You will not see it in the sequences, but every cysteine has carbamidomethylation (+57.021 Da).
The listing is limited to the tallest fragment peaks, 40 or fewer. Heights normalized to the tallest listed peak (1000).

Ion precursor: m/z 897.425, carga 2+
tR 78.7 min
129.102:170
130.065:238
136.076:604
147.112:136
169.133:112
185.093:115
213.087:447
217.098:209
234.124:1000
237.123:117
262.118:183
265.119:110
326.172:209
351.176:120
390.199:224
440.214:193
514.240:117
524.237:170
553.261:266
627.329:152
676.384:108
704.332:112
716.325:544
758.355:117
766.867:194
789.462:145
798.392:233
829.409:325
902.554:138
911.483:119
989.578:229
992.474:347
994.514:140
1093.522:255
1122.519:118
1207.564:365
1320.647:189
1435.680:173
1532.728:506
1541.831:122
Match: NFPDLNTYIYYNEK (secure, 99%)
Molecular formula: C84H116N18O26
Share of listed intensity explained: 72%
Cleavages seen: 11 of 13
Protein match: Carboxypeptidase N catalytic chain (CPN1, P15169)
Observed mass: 1792.835 Da
Peak annotations:
y1-H2O: 129.102
imm. Y: 136.076
y1: 147.112
PD-CO internal: 185.093
PD internal: 213.087
a2: 234.124
TY-CO internal: 237.123
b2: 262.118
TY internal: 265.119
PDL internal: 326.172
y3: 390.199
PDLN internal: 440.214
y4: 553.261
y5: 716.325
y12-NH3^2: 758.355
y12^2: 766.867
y6: 829.409
y7: 992.474
y8: 1093.522
y9: 1207.564
y10: 1320.647
y11: 1435.680
y12: 1532.728

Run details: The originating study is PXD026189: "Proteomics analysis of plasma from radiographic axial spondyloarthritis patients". The specimen is from Homo sapiens. Recorded for this sample: material: depleted plasma; time: baseline; treatment: none (pre-treatment); clinical group: axial spondyloarthritis, responder. The peptides come from proteins digested with trypsin. Data acquired on Q Exactive HF.